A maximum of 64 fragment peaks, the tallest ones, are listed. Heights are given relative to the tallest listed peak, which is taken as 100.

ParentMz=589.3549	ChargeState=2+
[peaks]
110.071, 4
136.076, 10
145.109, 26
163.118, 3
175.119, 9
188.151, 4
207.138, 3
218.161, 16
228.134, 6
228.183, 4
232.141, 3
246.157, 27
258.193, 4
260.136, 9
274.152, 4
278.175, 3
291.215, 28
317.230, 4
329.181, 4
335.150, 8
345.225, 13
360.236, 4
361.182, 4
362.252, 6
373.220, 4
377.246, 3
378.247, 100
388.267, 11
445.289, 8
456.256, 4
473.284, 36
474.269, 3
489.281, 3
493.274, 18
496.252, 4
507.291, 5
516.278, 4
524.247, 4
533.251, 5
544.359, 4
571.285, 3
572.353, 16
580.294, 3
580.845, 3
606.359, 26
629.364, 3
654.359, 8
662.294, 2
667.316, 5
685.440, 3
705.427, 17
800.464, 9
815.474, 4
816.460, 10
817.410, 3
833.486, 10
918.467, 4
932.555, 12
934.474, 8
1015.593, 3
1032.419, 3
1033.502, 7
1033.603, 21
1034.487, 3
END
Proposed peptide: [+144.1021]-TVQVLDSK[+144.1021] - 0.99
Monoisotopic mass: 1176.6958 Da; Intensity explained: 67%; Cleavages seen: 7 of 7; Protein: Dynein axonemal intermediate chain 4 (Dnai4, E9PYY5); Measured neutral mass: 1176.695 Da
Assigned peaks: y1 +K[+144.1021] = 291.22, y2 +S = 378.25, y3 +D = 493.27, y4 +L = 606.36, y5 +V = 705.43, y6 +Q = 833.49, y7 +V = 932.56, b1 +[+144.1021]-T = 246.16, b2 +V = 345.23, b3 +Q = 473.28, b4 +V = 572.35, b5 +L = 685.44, b6 +D = 800.46, y2-H2O = 360.24, y6-H2O = 815.47, y6-NH3 = 816.46, b3-NH3 = 456.26, a1 = 218.16, a2 = 317.23, a3 = 445.29, a4 = 544.36, parent-NH3²⁺ = 580.85, internal-VQ = 228.13, tag ion = 145.11

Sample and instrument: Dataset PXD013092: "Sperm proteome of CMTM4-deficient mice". The analysed material came from Mus musculus. Experimental condition: material: sperm; itraq mix: Cmtm4 knockout and wild type. Digestion was done with trypsin. MS used: Q Exactive.